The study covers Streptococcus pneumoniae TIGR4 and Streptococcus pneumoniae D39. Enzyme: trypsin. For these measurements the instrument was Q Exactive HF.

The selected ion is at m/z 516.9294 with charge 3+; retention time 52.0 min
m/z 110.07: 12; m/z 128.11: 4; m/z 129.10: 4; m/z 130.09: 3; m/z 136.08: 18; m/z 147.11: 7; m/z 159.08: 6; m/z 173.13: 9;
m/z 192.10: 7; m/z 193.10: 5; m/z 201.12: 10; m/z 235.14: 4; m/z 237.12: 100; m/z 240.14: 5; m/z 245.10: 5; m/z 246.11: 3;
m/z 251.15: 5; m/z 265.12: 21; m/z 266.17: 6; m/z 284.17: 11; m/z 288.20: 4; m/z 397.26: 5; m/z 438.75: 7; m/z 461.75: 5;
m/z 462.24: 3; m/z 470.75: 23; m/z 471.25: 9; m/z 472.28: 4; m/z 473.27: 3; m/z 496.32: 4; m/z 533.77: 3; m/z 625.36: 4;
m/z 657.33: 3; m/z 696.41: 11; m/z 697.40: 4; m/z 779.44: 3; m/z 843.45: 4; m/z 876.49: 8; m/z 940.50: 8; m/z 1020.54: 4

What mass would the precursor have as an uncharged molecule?
Neutral mass = 3 × (m/z − 1.00728) = 1547.766 Da.

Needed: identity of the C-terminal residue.
Lysine [K].

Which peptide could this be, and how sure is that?
TYVTGSPM[Oxidation]AEVLHK
How sure: secure

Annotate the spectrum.
immonium H 110.07
y(1)-H2O 129.10
y(1)-NH3 130.09
immonium Y 136.08
y(1) 147.11
internal TG 159.08
internal VT-CO 173.13
internal VT 201.12
a(2) 237.12
internal PM[Oxidation] 245.10
internal TGS 246.11
internal LH 251.15
b(2) 265.12
y(2) 284.17
y(3) 397.26
y(8)-CH4SO^2 438.75
y(8)-H2O^2 461.75
y(8)-NH3^2 462.24
y(8)^2 470.75
y(4) 496.32
y(10)-H2O^2 533.77
y(5) 625.36
internal PM[Oxidation]AEVL 657.33
y(6) 696.41
y(7)-CH4SO 779.44
y(7) 843.45
y(8)-CH4SO 876.49
y(8) 940.50
y(10)-CH4SO 1020.54

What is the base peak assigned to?
Assignment for m/z 237.12: a(2), i.e. the first 2 residues (TY), charge 1+, minus CO.

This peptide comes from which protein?
UDP-N-acetylglucosamine 2-epimerase (cps4L, A0A0H2UNJ4, Streptococcus pneumoniae), residues 179 to 192.